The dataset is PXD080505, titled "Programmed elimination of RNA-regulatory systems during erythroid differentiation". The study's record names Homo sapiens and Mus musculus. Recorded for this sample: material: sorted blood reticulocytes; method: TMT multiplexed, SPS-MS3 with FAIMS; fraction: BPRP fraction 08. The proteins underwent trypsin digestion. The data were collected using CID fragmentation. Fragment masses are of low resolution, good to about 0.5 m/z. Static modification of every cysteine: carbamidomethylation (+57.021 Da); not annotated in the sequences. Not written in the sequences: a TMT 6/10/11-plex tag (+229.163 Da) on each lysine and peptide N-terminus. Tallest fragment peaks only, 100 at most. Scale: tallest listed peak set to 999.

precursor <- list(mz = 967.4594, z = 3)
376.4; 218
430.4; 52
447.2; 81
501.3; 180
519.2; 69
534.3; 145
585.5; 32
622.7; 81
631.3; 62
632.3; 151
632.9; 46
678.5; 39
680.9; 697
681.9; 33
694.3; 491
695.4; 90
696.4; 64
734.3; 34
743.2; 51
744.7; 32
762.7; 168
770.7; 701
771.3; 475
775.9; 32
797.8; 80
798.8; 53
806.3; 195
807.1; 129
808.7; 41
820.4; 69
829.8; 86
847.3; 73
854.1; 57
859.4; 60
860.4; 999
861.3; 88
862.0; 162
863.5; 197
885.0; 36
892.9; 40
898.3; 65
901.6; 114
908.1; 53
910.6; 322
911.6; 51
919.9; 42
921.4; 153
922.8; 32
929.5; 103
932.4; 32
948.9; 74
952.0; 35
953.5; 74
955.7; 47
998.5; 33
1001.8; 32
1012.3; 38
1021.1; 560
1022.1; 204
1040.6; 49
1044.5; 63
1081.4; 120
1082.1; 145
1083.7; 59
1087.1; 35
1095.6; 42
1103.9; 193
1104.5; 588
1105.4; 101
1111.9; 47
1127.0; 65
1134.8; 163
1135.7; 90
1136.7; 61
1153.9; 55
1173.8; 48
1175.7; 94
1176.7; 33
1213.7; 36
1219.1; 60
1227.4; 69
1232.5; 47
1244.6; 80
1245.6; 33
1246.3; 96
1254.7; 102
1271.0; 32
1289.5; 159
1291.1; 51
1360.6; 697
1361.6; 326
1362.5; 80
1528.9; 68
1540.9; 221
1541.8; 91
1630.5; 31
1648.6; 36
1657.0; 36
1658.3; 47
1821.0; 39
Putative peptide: ECLPMPSMNAPAQYCNICSAK [high, 99%]
Mods: only the fixed ones
Calculated monoisotopic mass: 2899.3565 Da
Precursor mass error: -0.0 ppm
Matched intensity: 57%
Backbone bonds with an ion: 14 of 20
Observed mass: 2899.356 Da
Fragment matches:
y1	376.4
y2	447.2
y3	534.3
y4	694.3
y6	921.4
y7	1081.4
y8	1244.6
y8^2	622.7
y11^2	770.7
y12^2	806.3
y13^2	863.5
y16^2	1021.1
y18^2	1134.8
b2	519.2
b3	632.3
b5	860.4
b7	1044.5
b9	1289.5
b10	1360.6
b10^2	680.9
b14^2	910.6
b17^2	1103.9
b2-18	501.3
b14-18^2	901.6
y4 isotope	695.4
b5 isotope	861.3
y8 isotope	1245.6
b10 isotope	1361.6